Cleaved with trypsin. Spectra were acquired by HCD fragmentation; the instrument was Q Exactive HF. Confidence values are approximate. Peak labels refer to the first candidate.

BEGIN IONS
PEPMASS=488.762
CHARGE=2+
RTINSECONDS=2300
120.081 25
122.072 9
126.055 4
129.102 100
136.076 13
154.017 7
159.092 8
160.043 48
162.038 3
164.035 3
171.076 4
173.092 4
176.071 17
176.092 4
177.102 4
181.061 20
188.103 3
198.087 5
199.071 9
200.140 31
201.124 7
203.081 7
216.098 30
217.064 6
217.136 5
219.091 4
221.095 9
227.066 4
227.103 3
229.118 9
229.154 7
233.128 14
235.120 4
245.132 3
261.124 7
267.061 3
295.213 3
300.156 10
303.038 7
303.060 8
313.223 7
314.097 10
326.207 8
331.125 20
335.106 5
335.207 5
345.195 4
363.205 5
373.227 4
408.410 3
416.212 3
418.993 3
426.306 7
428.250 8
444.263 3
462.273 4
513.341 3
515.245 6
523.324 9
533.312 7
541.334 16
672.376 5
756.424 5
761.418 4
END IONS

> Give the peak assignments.
221.095 -> y2; 462.273 -> y4; 533.312 -> y5; 761.418 -> y7; 216.098 -> b2; 331.125 -> b3; 515.245 -> b5; 756.424 -> b7; 444.263 -> y4-H2O; 198.087 -> b2-H2O; 199.071 -> b2-NH3; 314.097 -> b3-NH3; 188.103 -> a2

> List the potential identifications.
#1 SQDLAKIMA (firm)

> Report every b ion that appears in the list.
b2, b3, b5 and b7.

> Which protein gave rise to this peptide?
Keratin, type I cytoskeletal 18 (KRT18, P05783), residues 242 to 250.